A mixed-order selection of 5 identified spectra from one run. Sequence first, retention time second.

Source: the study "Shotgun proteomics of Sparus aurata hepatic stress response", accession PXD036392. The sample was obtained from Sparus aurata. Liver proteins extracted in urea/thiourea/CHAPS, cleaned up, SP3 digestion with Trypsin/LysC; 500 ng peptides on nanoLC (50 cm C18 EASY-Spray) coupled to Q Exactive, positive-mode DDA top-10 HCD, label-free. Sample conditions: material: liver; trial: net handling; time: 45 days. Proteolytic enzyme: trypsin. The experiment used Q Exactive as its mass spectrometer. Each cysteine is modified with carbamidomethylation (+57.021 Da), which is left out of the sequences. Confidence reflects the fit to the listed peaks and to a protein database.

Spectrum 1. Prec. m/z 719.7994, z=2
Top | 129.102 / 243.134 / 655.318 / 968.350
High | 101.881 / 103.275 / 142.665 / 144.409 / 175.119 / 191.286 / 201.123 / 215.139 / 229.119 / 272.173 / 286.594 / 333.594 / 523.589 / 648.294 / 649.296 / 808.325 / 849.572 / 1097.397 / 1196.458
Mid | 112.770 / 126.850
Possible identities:
  IEVECCSAEEGR - 99%
Matched peaks:
mz,ion
175.119,y1
201.123,internal EV-CO
215.139,a2
229.119,internal EV
243.134,b2
648.294,y6
808.325,y7
968.350,y8
1097.397,y9
1196.458,y10
Retention time: 29.4 min

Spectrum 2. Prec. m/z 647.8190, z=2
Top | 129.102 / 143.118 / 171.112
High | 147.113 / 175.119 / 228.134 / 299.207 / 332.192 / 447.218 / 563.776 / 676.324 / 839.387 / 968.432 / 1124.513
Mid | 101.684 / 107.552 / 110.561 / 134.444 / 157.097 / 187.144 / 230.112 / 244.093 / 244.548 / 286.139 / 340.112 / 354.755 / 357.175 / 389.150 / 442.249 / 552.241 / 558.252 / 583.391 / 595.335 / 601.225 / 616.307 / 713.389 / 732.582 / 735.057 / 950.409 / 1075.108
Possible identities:
  AVGVEYTQDGQK - 99%
Matched peaks:
mz,ion
129.102,y1-H2O
143.118,a2
147.113,y1
157.097,internal VG
171.112,b2
228.134,b3
230.112,internal TQ
244.093,internal QD
286.139,internal GVE
332.192,y3
447.218,y4
558.252,y5-NH3
676.324,y6
839.387,y7
968.432,y8
1124.513,y10
Retention time: 27.8 min

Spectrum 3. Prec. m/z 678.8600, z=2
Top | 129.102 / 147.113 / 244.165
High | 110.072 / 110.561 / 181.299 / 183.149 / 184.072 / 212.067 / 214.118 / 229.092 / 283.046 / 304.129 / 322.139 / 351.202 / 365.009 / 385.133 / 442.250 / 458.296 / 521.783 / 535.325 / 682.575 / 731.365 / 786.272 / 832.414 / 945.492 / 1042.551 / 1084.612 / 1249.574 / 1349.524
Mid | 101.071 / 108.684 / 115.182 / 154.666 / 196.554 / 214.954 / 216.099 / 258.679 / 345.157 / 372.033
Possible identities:
  VNTPLTQSGGGTPK - 99%
Matched peaks:
mz,ion
101.071,Imm-Q
129.102,y1-H2O
147.113,y1
214.118,b2
216.099,internal GGT
244.165,y2
521.783,y11++
731.365,y8
832.414,y9
945.492,y10
1042.551,y11
Retention time: 30.1 min

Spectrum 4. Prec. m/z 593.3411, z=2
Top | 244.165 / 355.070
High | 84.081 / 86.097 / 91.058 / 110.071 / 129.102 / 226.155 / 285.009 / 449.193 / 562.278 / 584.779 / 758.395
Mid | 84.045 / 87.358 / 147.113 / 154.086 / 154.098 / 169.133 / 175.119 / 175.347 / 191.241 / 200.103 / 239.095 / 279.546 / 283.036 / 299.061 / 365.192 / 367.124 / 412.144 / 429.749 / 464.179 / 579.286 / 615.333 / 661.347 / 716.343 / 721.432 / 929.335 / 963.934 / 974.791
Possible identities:
  VDIHNHILPK - 99%
Matched peaks:
mz,ion
84.081,Imm-K-NH3
86.097,Imm-L/I
110.071,Imm-H
129.102,y1-H2O
147.113,y1
226.155,y2-H2O
244.165,y2
365.192,internal IHN
429.749,y7++
579.286,b5
716.343,b6
721.432,y6
Retention time: 30.7 min

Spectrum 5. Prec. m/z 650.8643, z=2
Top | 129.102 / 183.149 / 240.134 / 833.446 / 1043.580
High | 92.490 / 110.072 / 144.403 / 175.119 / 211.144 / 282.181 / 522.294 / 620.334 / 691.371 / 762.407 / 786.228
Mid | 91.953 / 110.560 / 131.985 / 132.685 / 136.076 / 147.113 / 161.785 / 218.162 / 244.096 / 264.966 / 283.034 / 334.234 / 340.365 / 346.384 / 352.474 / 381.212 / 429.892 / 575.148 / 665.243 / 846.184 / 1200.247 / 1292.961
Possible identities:
  KEPIAAASSSALR - 99%
Matched peaks:
mz,ion
175.119,y1
240.134,b2-H2O
282.181,internal PIA
522.294,y11++
620.334,y6
691.371,y7
762.407,y8
833.446,y9
1043.580,y11
Retention time: 26.6 min